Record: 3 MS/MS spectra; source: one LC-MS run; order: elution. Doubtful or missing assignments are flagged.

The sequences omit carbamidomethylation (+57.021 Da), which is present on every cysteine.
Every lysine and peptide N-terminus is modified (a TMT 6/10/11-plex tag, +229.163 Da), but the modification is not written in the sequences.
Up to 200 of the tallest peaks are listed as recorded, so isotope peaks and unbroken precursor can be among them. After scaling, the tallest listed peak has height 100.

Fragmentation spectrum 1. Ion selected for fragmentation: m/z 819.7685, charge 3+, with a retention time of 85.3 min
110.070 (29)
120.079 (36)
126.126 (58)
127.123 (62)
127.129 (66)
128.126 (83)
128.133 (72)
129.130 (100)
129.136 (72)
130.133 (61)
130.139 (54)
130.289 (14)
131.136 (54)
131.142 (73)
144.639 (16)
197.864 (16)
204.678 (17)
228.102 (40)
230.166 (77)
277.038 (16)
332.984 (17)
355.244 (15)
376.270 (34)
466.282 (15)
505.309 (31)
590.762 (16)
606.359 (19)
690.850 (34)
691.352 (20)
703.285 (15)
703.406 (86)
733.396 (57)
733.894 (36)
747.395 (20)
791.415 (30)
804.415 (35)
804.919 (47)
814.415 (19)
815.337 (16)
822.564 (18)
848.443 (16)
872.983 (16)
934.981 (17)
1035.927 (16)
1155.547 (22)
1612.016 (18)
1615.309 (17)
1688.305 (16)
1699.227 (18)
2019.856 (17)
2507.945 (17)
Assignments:
* 376.270 = y1 +K
* 505.309 = y2 +E
* 606.359 = y3 +T
* 703.406 = y4 +P
* 690.850 = b8²⁺
* 747.395 = b9²⁺ +L
* 804.415 = b10²⁺ +N
* 120.079 = immonium F
* 230.166 = intact tag
* 126.126 = tag reporter
* 127.123 = tag reporter
* 127.129 = tag reporter
* 128.126 = tag reporter
* 128.133 = tag reporter
* 129.130 = tag reporter
* 129.136 = tag reporter
* 130.133 = tag reporter
* 130.139 = tag reporter
* 131.136 = tag reporter
* 131.142 = tag reporter
* 691.352 = b8²⁺ 13C
* 804.919 = b10²⁺ 13C
Sequences that fit:
1) GFKFDT[Dehydrated]DELNFPTEK (prob. 35%)
2) GFKFDTD[Dehydrated]ELNFPTEK (prob. 20%)
3) GFKFD[Dehydrated]TDELNFPTEK (prob. 20%)
4) GFKFDTDE[Dehydrated]LNFPTEK (prob. 10%)
Protein's organism: Mus musculus

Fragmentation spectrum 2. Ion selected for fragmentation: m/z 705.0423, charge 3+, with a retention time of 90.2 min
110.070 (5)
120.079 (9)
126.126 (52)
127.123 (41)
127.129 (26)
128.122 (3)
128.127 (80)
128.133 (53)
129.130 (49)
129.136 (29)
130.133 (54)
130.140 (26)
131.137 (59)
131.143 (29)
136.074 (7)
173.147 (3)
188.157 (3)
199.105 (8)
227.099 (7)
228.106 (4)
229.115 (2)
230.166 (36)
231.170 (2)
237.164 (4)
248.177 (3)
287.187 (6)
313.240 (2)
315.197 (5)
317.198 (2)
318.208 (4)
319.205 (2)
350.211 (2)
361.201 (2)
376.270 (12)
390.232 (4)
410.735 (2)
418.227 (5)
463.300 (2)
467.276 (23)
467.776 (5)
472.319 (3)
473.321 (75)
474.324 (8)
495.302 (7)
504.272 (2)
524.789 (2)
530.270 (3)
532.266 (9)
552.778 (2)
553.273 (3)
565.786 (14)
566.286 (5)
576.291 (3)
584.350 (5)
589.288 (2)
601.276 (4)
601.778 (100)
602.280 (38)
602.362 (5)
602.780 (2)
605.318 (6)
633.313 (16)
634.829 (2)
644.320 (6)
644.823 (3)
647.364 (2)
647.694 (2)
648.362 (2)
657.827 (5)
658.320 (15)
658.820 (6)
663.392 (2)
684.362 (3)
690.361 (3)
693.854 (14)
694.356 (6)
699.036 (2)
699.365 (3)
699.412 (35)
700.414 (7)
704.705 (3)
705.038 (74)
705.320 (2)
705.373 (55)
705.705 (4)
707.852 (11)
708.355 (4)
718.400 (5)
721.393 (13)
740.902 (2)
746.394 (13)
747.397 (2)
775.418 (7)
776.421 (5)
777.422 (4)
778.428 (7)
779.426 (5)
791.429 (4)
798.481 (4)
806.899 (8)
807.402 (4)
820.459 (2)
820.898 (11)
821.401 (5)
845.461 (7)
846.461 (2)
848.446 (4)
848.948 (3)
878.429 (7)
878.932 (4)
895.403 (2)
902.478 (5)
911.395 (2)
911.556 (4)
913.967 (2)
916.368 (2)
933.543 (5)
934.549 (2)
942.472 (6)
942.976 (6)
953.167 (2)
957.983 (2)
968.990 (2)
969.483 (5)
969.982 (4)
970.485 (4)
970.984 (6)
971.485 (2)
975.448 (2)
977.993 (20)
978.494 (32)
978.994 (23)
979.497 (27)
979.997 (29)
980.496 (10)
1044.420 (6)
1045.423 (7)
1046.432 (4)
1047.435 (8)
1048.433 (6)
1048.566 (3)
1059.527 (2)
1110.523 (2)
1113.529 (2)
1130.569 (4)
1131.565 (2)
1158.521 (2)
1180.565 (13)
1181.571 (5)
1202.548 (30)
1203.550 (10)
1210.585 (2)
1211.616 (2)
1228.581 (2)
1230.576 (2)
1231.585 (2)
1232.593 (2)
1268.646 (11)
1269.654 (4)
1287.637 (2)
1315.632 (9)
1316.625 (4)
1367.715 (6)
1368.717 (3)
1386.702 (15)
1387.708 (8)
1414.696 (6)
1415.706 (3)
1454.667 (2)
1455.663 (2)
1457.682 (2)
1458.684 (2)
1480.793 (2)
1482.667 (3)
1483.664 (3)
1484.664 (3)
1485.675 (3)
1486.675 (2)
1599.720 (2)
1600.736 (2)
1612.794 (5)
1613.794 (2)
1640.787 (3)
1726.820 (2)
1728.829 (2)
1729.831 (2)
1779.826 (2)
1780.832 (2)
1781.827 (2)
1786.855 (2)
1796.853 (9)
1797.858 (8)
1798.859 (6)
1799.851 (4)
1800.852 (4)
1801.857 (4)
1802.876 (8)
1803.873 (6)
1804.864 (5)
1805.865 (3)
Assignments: none
Sequences that fit: not identified

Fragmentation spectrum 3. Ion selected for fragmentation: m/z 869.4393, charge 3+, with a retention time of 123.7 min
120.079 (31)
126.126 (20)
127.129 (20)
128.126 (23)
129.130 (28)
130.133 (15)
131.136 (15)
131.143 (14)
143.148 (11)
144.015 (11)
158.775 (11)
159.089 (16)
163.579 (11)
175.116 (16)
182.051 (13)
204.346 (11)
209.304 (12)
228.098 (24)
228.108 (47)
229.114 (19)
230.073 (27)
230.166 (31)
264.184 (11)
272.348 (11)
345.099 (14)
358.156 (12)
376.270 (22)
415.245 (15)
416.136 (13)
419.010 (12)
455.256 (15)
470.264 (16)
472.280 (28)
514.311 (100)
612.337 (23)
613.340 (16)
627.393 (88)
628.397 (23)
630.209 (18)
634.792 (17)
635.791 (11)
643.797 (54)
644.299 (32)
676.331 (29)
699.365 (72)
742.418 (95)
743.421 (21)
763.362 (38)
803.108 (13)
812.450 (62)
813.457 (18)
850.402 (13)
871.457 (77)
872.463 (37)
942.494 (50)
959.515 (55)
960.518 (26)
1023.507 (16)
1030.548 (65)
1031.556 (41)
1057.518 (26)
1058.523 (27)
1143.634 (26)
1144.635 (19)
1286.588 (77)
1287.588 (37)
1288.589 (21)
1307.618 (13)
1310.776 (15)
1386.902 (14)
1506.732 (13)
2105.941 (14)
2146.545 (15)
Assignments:
* 175.116 = y1 +R
* 472.280 = y4 +PVT
* 676.331 = y6 +GM[Oxidation]
* 763.362 = y7 +S
* 1023.507 = y9 +FL
* 415.245 = b2 +NA
* 514.311 = b3 +V
* 627.393 = b4 +L
* 742.418 = b5 +D
* 871.457 = b6 +E
* 942.494 = b7 +A
* 1057.518 = b8 +N[Deamidated]
* 1286.588 = b10 +ND
* 455.256 = y4-NH3
* 612.337 = y6-CH4SO
* 699.365 = y7-CH4SO
* 812.450 = y8-CH4SO
* 959.515 = y9-CH4SO
* 1030.548 = y10-CH4SO
* 1143.634 = y11-CH4SO
* 229.114 = int LD
* 230.073 = int N[Deamidated]N
* 345.099 = int N[Deamidated]ND
* 358.156 = int LDE
* 416.136 = int AN[Deamidated]ND
* 120.079 = immonium F
* 230.166 = intact tag
* 126.126 = tag reporter
* 127.129 = tag reporter
* 128.126 = tag reporter
* 129.130 = tag reporter
* 130.133 = tag reporter
* 131.136 = tag reporter
* 131.143 = tag reporter
* 613.340 = y6-CH4SO 13C
* 628.397 = b4 13C
* 743.421 = b5 13C
* 813.457 = y8-CH4SO 13C
* 872.463 = b6 13C
* 960.518 = y9-CH4SO 13C
* 1031.556 = y10-CH4SO 13C
* 1058.523 = b8 13C
* 1144.635 = y11-CH4SO 13C
* 1287.588 = b10 13C
* 1288.589 = b10 13C2
Sequences that fit:
1) NAVLDEAN[Deamidated]NDILAFLSGM[Oxidation]PVTR (prob. 85%)
2) none of these (prob. 15%)
PTMs: deamidation on N8 and oxidation on M18 | Backbone bonds with an ion: 13 of 21 | Protein's organism: Mus musculus

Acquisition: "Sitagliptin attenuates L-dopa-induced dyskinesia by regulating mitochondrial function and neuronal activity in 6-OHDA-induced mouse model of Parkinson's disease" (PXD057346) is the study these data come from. Material from Mus musculus was analysed. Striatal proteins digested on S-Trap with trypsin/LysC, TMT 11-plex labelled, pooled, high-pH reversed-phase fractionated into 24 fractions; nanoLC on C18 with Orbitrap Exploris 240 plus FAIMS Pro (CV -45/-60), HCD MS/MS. Sample details: run type: fraction series; material: striatum; mixed conditions: vehicle + L-dopa and sitagliptin + L-dopa; fraction: fraction 05. Digestion of the proteins employed trypsin. Peptides were fragmented with HCD and the spectra were recorded on Orbitrap Exploris 240.